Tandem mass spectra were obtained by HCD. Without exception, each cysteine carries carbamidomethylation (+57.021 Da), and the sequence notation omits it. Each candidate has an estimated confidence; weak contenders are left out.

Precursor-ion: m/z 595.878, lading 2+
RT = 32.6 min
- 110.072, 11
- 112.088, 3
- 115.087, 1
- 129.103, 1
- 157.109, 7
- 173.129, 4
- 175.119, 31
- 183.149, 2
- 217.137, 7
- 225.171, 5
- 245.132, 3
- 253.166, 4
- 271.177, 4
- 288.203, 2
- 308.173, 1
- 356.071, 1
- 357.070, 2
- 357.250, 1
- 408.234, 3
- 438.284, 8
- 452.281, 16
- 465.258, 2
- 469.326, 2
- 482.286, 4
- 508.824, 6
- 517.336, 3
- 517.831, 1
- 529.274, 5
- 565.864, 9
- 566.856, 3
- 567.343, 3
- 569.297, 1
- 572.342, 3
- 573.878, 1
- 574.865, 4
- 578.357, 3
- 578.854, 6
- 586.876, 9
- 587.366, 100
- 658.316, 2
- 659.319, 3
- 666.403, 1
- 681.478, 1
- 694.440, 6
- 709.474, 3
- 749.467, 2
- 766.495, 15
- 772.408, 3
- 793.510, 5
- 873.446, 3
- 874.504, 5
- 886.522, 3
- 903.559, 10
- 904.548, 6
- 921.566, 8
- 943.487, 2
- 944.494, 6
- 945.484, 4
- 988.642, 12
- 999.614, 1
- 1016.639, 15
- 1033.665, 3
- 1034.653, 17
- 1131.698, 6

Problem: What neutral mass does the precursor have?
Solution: A neutral mass of 1189.741 Da follows from (m/z − 1.00728) × 2.

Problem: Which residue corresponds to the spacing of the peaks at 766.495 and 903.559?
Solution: The difference is 137.064, which corresponds to histidine (H), residue mass 137.059.

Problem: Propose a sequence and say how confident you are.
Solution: RLQVVLGHLR (0.99)

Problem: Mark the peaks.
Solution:
mz,ion
587.366,prec-NH3(2+)
175.119,y1
1034.653,y9
452.281,b8(2+)
766.495,b7
1016.639,b9
988.642,a9
110.072,imm. H
903.559,b8
586.876,prec-H2O(2+)
921.566,y8
157.109,y1-H2O
904.548,y8-NH3
508.824,b9(2+)
694.440,y6
793.510,y7
482.286,y4
253.166,b2-NH3
271.177,y2-NH3
709.474,b6
112.088,imm. R-NH3
408.234,y3-NH3
886.522,b8-NH3
288.203,y2
749.467,b7-NH3
465.258,y4-NH3
517.831,y9(2+)
681.478,a6
999.614,b9-NH3
308.173,int. LGH

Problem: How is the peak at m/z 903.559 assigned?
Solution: m/z 903.559 is labelled b8, which refers to the first 8 residues (RLQVVLGH), charge 1+.